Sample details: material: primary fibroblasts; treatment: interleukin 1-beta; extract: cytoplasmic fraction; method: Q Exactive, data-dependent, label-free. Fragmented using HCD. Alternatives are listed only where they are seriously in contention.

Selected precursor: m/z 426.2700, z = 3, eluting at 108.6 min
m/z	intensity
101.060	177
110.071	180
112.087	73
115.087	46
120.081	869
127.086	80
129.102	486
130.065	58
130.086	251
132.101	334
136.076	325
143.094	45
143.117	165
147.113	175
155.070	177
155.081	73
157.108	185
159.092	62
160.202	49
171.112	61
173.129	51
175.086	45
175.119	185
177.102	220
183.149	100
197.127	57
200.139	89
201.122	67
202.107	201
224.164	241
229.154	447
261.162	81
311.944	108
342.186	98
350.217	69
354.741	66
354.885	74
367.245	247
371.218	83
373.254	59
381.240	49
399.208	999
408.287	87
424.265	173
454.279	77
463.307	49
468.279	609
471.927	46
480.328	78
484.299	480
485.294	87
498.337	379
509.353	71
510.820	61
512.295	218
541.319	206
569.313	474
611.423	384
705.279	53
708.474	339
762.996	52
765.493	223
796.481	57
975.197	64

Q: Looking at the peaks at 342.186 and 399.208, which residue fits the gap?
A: The difference is 57.022, which corresponds to glycine (G), residue mass 57.021.

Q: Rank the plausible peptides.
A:
1) RQGGLGPIRIPL: 90%

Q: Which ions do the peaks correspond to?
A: immonium R-NH3 112.09; y1 132.10; y2 229.15; b3 342.19; y6²⁺ 354.74; int PIR 367.25; b4 399.21; int GPIR 424.27; b9²⁺ 468.28; y4-H2O 480.33; a5 484.30; y4 498.34; b5 512.30; a6 541.32; b6 569.31; y5 611.42; y6 708.47; y7 765.49

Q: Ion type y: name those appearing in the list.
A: y1, y2, y4, y5, y6 and y7.